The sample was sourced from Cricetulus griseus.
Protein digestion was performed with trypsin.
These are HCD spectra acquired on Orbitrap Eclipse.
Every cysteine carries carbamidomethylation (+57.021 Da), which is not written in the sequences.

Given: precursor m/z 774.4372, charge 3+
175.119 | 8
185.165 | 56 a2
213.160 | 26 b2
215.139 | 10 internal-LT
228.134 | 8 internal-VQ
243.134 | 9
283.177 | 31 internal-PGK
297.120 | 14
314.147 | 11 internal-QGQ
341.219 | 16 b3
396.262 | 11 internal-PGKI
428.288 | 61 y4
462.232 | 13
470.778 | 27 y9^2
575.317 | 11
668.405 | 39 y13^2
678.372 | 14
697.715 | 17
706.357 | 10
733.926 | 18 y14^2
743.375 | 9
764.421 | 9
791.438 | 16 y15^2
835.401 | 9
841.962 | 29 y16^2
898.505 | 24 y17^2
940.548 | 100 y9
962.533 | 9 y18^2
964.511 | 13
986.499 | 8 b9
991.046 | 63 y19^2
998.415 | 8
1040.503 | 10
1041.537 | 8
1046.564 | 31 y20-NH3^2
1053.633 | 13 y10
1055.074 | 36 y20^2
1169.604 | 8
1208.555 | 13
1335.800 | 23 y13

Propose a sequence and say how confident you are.
LVQGQLTDMPGKIPNSTIPALK 99%

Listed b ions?
b2, b3 and b9.